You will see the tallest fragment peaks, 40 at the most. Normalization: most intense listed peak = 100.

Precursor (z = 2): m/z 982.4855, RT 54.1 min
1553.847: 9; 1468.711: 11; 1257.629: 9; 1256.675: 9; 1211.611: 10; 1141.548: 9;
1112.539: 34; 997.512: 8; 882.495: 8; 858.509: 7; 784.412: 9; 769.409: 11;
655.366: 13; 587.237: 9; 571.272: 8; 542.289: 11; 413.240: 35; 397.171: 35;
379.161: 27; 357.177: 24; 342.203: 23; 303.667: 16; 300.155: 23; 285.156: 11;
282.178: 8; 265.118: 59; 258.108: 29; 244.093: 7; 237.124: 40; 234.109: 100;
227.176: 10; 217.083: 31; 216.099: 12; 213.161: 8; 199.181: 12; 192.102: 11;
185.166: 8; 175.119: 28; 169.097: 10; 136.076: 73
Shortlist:
  LLDALENLDDVQEVYTN - 99%
Monoisotopic mass: 1962.9422 Da; Matched intensity: 78%; Bond coverage: 12 of 16; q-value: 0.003; Observed mass: 1962.956 Da; Cleavage: one end was not made by the enzyme; Stretches of unproven order: L5-E6, Q12-E13, T16-N17
Explained peaks:
136.076,Imm-Y
199.181,a(2)
216.099,y(2)-H2O
217.083,y(2)-NH3
227.176,b(2)
234.109,y(2)
237.124,internal-YT-CO
244.093,internal-EN
258.108,internal-QE
265.118,internal-YT
300.155,internal-LDA
342.203,b(3)
357.177,internal-LEN
379.161,y(3)-H2O
397.171,y(3)
413.240,b(4)
655.366,b(6)
769.409,b(7)
882.495,b(8)
997.512,b(9)
1112.539,b(10)
1211.611,b(11)
1468.711,b(13)

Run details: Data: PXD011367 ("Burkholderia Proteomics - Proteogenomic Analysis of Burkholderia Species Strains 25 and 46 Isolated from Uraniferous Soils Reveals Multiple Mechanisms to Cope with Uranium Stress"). In terms of species, the sample is from Burkholderia sp. H5.7(2011). Experimental condition: strain: SRS-46; genome: SAMN08567954; material: cells; treatment: untreated (no uranium); dose: 0 µM uranium; time: 1 day; medium: 4 M medium with 0.04% yeast extract. Protease for the digest: trypsin. These spectra were measured on Q Exactive.